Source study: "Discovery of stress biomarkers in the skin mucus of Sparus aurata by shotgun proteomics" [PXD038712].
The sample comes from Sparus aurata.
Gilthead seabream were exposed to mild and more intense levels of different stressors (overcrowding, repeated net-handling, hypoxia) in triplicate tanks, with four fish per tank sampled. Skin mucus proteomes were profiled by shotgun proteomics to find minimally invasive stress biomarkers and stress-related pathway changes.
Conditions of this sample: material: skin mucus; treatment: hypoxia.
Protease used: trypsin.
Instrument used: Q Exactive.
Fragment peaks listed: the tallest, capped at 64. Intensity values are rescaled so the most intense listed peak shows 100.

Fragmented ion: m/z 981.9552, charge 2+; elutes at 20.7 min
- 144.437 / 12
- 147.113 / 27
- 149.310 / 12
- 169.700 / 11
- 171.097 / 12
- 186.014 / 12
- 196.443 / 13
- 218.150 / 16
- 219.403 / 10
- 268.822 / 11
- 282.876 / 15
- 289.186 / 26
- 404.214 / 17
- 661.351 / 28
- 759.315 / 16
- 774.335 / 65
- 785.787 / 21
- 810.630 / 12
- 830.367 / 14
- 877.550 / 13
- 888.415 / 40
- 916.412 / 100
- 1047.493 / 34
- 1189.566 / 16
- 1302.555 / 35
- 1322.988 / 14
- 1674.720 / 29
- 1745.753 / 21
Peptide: RAEAGSSDAAPSSDGSLDAAK
Confidence: high, 90%
Lower-ranked matches: none close
Mods: none
Elemental formula: C77H127N25O35
Monoisotopic mass: 1961.8926 Da
Precursor error: +1.6 ppm
Share of listed intensity explained: 70%
Cleavages seen: 7 of 20
From protein: General vesicular transport factor p115 (USO1, A0A671WUZ8)
Order taken from the database: R1-D8, P11-D14, G15-L17
Peak identities: 147.113 (y1), 218.150 (y2), 289.186 (y3), 404.214 (y4), 661.351 (y7), 774.335 (b8), 888.415 (a10), 916.412 (b10), 1047.493 (y11), 1189.566 (y13), 1302.555 (b14), 1674.720 (b18), 1745.753 (b19)